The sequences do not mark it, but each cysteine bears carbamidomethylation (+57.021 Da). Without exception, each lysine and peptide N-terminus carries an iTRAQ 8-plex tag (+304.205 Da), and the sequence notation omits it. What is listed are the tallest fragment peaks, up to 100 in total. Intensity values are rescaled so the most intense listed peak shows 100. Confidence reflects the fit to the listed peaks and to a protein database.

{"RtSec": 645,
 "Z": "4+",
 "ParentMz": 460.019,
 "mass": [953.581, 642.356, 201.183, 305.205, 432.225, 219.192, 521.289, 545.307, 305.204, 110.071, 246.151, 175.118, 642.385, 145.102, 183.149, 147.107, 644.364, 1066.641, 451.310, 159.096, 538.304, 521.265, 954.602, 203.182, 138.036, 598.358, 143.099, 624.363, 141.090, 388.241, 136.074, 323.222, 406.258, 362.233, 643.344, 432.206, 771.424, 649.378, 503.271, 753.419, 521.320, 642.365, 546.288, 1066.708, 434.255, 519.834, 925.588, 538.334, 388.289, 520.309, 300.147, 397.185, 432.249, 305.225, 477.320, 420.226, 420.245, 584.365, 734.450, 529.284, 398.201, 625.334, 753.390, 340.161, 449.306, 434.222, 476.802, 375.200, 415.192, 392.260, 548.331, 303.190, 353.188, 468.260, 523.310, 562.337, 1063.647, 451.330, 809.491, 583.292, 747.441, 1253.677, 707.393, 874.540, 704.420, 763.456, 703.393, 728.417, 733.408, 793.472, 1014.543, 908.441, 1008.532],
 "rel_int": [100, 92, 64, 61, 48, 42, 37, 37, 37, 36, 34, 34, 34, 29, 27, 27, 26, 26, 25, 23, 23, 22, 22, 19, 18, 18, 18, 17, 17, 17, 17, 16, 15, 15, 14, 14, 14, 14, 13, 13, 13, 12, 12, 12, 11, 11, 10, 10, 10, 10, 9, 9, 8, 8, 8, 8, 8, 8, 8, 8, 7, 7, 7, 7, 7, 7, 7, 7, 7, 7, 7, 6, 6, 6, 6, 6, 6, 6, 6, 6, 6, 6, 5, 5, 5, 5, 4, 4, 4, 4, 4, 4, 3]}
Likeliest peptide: TDKIEPLGEAR (99%)
Mods: only the fixed ones | Chemical formula: C66[13C]14H137N21[15N]2O25 | Calculated mass: 1836.0566 Da | Matched intensity: 28% | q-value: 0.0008 | Observed mass: 1836.047 Da | Residues whose order the peaks leave open: I4-E5, E9-A10
Ion assignments: y1 175.118 | y3 375.200 | y4 432.225 | y5 545.307 | y6 642.356 | b1 406.258 | b2 521.289 | b3 953.581 | b5++ 598.358 | y4-NH3 415.192 | y6-NH3 625.334 | y7-H2O 753.390 | y10-H2O++ 707.393 | b2-H2O 503.271 | a3 925.588

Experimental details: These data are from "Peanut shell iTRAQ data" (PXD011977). The sample under study is from Arachis hypogaea. The sample: run type: fraction series; material: shell; extract: high-pH reversed-phase peptide fraction; itraq channels: mixed treatment conditions. The protease used was trypsin. The instrument in this experiment was TripleTOF 5600.